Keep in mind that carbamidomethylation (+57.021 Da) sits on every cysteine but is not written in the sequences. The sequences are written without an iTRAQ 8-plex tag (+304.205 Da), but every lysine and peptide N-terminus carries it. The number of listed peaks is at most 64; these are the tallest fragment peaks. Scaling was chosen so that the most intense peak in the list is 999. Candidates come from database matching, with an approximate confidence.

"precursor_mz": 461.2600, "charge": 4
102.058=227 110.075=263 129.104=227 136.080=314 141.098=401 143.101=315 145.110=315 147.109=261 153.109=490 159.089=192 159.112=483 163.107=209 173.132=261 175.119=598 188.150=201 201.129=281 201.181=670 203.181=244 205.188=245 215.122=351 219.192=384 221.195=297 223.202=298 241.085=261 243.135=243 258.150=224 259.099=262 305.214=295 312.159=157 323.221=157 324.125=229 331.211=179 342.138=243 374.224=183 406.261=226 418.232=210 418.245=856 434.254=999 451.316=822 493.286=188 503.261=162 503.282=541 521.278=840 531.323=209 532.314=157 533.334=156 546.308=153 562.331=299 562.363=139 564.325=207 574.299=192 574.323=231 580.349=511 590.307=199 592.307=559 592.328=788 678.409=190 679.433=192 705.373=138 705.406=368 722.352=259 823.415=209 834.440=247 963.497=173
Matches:
1. ESALEETVVEK: 0.99
PTMs: only the fixed ones | Formula: C66[13C]14H136N18[15N]2O28 | Monoisotopic mass: 1841.0243 Da | Precursor mass error: -7.3 ppm | Explained intensity: 31% | Bonds covered: 8 of 10 | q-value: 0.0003 | Observed mass: 1841.011 Da
Fragment ions:
  305.214 intact tag
  331.211 y3-H2O++
  406.261 a1
  434.254 b1
  451.316 y1
  493.286 a2
  503.282 b2-H2O
  521.278 b2
  564.325 a3
  574.323 b3-H2O
  592.328 b3
  679.433 y3
  705.406 b4
  834.440 b5
  963.497 b6

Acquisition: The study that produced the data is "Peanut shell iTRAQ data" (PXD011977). The sample is from Arachis hypogaea. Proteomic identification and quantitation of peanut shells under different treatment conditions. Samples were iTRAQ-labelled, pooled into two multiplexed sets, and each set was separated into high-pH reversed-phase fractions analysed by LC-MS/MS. Digestion: trypsin. Instrument | TripleTOF 5600.